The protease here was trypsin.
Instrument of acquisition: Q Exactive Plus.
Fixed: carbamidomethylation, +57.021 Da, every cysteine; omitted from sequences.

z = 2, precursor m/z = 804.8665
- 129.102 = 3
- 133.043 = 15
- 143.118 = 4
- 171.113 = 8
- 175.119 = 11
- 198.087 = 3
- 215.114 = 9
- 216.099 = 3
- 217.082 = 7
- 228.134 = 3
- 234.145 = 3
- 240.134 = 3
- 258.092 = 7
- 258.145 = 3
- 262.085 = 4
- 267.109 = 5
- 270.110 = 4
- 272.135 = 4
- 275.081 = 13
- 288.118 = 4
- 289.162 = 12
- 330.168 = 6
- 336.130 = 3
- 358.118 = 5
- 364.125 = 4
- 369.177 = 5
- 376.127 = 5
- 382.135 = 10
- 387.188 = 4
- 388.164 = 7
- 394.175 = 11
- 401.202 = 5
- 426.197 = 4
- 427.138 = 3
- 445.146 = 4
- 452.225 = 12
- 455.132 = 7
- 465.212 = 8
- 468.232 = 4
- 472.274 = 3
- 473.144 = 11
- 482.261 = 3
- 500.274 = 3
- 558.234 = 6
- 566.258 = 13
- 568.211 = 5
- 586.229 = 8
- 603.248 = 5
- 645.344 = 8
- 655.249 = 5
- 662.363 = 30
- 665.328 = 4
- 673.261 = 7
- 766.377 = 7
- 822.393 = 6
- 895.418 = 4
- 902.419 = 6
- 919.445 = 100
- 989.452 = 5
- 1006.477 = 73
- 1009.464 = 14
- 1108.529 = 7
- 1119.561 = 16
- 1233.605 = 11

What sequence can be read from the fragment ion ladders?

The precursor is at m/z 804.8665, its charge is 2+, and its neutral mass is 1607.718 Da.

y ladder, starting at 19.018 for water plus a proton, read from the C-terminus:
y1 175.119: +156.101 = R
y2 289.162: +114.043 = N
y3 452.225: +163.063 = Y
y5 662.363: +210.138 = perhaps L/I + P (order unknown)
y6 822.393: +160.030 = C(+57.02)
y7 919.445: +97.052 = P
y8 1006.477: +87.032 = S
y9 1119.561: +113.084 = L/I
y10 1233.605: +114.044 = N
How far from the last y ion to MH+? 375.12 = residues not identified by this step

Start at 1.007 (a proton) and follow the b series from the N-terminus:
b 216.099: +215.092 = perhaps N + T, or Q + S (order unknown)
b 376.127: +160.028 = C(+57.02)

These steps get as far as <215.092>CNLSPC<210.138>YNR, leaving the gaps open. L stands for leucine or isoleucine, which have the same mass.

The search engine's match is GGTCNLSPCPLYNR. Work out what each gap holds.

- GGT: calculated 215.091, observed 215.092
- PL: calculated 210.137, observed 210.138
Whole peptide: calculated 1607.718 Da, measured 1607.718.

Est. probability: 99%
Annotation: immonium C(cam) = 133.043, y1 = 175.119, b3-H2O = 198.087, b3 = 216.099, internal-NL = 228.134, internal-PC = 258.092, internal-TC = 262.085, y2-NH3 = 272.135, internal-CN = 275.081, y2 = 289.162, b4-H2O = 358.118, b4 = 376.127, internal-CNL = 388.164, y3 = 452.225, b5-NH3 = 473.144, b6-NH3 = 586.229, y5 = 662.363, b7-NH3 = 673.261, y6 = 822.393, y7-NH3 = 902.419, y7 = 919.445, y8-NH3 = 989.452, y8 = 1006.477, y9 = 1119.561, y10 = 1233.605
Apparently also in the isolation window: VASELVNETVTACSK [z=2] - b2 = 171.113, y2 = 234.145, b3 = 258.145, b4 = 387.188, y3 = 394.175, y4 = 465.212, b5 = 500.274, y5 = 566.258, y6 = 665.328, y7 = 766.377, y8 = 895.418, y9 = 1009.464, y10 = 1108.529